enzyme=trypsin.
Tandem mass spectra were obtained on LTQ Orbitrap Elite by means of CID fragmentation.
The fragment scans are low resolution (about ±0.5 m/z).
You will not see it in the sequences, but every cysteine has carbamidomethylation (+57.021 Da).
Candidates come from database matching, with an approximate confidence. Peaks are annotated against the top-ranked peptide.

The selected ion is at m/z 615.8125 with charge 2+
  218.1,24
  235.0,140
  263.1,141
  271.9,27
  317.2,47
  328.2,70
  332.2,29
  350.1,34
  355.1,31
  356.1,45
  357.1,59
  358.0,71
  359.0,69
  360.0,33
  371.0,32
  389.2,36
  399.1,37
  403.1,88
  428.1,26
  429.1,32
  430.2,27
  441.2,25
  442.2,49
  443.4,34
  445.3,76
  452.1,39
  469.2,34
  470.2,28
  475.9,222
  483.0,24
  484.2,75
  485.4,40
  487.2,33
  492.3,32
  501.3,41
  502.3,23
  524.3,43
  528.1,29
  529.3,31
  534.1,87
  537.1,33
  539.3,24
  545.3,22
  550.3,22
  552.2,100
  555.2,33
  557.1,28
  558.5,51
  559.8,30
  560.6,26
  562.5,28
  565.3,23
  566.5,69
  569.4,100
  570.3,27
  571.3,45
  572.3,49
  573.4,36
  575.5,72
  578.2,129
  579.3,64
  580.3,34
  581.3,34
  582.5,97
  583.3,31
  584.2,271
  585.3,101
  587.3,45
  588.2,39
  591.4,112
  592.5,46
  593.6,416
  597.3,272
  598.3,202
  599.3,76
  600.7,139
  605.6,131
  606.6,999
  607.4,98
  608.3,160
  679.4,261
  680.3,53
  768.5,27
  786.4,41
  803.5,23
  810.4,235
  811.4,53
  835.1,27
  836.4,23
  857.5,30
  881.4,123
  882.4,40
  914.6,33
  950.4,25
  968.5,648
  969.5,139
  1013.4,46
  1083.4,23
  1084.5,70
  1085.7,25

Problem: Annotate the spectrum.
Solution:
y2 218.1
y3 317.2
y4 445.3
y5 608.3
y6 679.4
y7 810.4
y8 881.4
y9 968.5
b2 263.1
b3 350.1
b5 552.2
b7 786.4
b9 1013.4
b10 1084.5
y9-H2O 950.4
y9-H2O++ 475.9
b3-H2O 332.2
b4-H2O 403.1
b5-H2O 534.1
a2 235.0
precursor-H2O++ 606.6
y6 isotope 680.3
y7 isotope 811.4
y8 isotope 882.4
y9 isotope 969.5

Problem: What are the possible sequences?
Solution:
  VYSAMAYQVAK	high, 99%

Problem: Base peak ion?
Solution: mz=606.6; ion=precursor-H2O++; description=the whole peptide after loss of water

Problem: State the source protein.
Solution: Probable butyrate kinase (buk, A0A7V9Z3I8), residues 278 to 288.